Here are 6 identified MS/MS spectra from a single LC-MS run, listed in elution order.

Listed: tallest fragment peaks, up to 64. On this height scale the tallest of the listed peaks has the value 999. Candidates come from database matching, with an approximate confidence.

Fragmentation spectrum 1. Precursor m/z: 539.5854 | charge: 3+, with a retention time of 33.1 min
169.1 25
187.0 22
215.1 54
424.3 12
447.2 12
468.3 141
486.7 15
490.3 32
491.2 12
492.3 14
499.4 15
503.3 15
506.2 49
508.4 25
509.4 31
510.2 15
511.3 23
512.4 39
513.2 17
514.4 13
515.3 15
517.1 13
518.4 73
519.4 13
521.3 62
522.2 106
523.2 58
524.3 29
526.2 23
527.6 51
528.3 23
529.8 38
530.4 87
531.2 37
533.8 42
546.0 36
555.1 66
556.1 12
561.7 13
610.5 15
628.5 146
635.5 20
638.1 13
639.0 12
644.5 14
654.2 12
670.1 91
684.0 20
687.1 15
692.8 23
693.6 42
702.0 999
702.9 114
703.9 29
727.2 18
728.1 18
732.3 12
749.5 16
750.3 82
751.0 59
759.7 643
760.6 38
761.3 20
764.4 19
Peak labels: 490.3 y9^2; 628.5 y11^2; 702.0 y12^2; 468.3 y12^3; 759.7 y13^2; 215.1 b2; 509.4 b4; 530.4 y5-18; 750.3 y13-18^2
Best hit: VDFM[Oxidation]ETENSSSVKK [0.99]
Error: -3.4 ppm; Share of listed intensity explained: 57%; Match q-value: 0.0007; Observed mass: 1615.734 Da; Order taken from the database: T6-K14

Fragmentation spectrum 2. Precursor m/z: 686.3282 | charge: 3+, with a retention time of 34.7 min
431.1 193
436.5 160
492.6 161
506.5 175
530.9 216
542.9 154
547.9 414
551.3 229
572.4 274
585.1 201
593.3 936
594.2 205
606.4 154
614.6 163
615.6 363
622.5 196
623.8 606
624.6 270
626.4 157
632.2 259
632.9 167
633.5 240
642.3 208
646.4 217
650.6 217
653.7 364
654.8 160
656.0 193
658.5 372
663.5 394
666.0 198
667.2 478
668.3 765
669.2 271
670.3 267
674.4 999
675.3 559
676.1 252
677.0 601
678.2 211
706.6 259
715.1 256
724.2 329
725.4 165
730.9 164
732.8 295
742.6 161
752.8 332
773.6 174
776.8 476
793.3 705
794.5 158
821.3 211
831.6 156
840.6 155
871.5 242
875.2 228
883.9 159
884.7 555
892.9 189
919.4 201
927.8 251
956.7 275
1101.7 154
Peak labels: 506.5 y5; 593.3 y6; 706.6 y7; 793.3 y8; 658.5 y12^2; 614.6 b5; 742.6 b6; 871.5 b7; 436.5 b7^2; 1101.7 b9; 551.3 b9^2; 632.9 b10^2; 776.8 b13^2; 840.6 b14^2; 883.9 b15^2; 594.2 y6 13C; 794.5 y8 13C
Best hit: RITNEQEETYSLSQSSGK [0.99]
Error: -3.9 ppm; Share of listed intensity explained: 26%; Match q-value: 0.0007; Observed mass: 2055.963 Da; Order taken from the database: R1-E5, E8-T9, S16-K18

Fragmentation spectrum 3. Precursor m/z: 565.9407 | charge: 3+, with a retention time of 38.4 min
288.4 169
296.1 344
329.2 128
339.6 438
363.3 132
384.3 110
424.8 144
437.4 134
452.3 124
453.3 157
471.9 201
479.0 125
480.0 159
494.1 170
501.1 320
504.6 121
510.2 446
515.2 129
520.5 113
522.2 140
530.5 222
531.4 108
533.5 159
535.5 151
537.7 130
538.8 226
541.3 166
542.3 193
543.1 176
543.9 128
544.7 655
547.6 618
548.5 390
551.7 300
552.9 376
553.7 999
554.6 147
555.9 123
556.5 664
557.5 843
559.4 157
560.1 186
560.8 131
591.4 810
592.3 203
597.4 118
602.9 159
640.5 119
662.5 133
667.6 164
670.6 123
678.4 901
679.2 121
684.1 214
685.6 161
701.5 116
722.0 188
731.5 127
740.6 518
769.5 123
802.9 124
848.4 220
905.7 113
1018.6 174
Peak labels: 363.3 y3; 494.1 y4; 591.4 y5; 296.1 y5^2; 678.4 y6; 384.3 b3; 453.3 b8^2; 1018.6 b9; 510.2 b9^2; 553.7 b10^2; 667.6 b12^2; 424.8 y8^2 or b7^2; 848.4 b7 or y8; 560.1 precursor-18^3; 592.3 y5 13C
Best hit: RINM[Oxidation]TDTGISPMSTR [0.99]
Error: -4.5 ppm; Share of listed intensity explained: 32%; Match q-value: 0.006; Observed mass: 1694.800 Da; Order taken from the database: R1-N3, M4-G8, S13-R15

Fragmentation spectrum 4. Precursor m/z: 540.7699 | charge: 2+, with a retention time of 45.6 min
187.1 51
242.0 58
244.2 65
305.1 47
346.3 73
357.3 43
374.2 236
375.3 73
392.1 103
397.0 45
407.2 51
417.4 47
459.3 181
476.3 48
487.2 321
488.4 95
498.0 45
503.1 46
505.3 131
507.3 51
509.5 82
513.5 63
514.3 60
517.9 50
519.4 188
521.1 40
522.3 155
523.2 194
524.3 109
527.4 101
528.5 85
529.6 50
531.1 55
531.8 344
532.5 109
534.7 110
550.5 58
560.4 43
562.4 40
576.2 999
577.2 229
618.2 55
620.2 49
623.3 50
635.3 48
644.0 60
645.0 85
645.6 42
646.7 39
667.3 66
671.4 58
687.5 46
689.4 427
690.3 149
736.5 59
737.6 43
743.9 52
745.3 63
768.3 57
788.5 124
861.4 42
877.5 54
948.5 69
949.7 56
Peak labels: 505.3 y4; 689.4 y6; 392.1 b3; 671.4 y6-18; 374.2 b3-18; 487.2 b4-18; 576.2 y5 or b5; 531.8 precursor-18^2; 375.3 b3-18 13C; 488.4 b4-18 13C; 690.3 y6 13C
Best hit: MMEIAKAMR [0.90]
Error: -3.4 ppm; Share of listed intensity explained: 43%; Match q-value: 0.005; Observed mass: 1079.525 Da; Order taken from the database: M1-E3, I4-A5, K6-R9

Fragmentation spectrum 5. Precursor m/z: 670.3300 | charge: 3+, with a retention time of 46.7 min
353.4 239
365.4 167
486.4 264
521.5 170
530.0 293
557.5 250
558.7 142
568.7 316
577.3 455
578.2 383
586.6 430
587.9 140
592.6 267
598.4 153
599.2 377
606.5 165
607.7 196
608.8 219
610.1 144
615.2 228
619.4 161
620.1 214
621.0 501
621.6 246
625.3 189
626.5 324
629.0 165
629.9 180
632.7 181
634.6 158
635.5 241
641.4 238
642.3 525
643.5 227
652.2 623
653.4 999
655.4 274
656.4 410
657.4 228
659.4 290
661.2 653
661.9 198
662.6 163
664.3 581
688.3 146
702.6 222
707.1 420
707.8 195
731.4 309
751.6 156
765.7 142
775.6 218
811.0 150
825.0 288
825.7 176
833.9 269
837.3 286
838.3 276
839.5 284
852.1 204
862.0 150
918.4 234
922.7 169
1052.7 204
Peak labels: 664.3 y6; 1052.7 y10; 530.0 b9^2; 586.6 b10^2; 629.9 b11^2; 775.6 b14^2; 825.0 b15^2; 625.3 b5-18; 577.3 b10-18^2
Best hit: M[Oxidation]RNQPTNVTLSSGFVADR [0.98]
Error: -5.7 ppm; Share of listed intensity explained: 16%; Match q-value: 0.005; Observed mass: 2007.968 Da; Order taken from the database: M1-V8, G13-F14, A16-R18

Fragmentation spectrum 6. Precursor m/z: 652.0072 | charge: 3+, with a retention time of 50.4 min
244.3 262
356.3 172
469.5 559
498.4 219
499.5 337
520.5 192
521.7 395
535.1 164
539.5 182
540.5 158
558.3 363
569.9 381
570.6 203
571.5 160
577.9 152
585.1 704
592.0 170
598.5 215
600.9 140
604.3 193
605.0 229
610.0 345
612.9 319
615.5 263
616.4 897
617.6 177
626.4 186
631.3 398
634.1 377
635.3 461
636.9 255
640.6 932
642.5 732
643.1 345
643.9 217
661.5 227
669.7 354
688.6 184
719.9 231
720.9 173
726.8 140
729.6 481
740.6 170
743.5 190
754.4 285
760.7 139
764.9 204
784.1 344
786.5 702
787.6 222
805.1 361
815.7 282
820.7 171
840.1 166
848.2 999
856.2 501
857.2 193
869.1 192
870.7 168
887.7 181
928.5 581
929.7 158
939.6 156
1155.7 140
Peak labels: 244.3 y2; 469.5 y5; 616.4 y6; 786.5 y8; 600.9 y13^2; 498.4 b5; 626.4 b7; 754.4 b9; 585.1 b14^2; 669.7 b16^2; 743.5 b17^2; 820.7 b19^2; 856.2 b20^2; 592.0 y13-18^2; 719.9 y17-18^2; 604.3 b15-18^2; 617.6 y6 13C; 787.6 y8 13C
Best hit: LQQGAGAGAGGAQTGLFPGAPK [0.99]
Error: -3.6 ppm; Share of listed intensity explained: 31%; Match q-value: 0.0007; Observed mass: 1953.000 Da; Order taken from the database: L1-A5, G6-A7, G8-A9, G10-T14, G15-L16, P18-G19, P21-K22

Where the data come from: The specimen is from Homo sapiens. Cleavage enzyme: trypsin. Instrument: LTQ Orbitrap Velos (fragmentation by CID). Fragment m/z values are accurate only to about 0.5.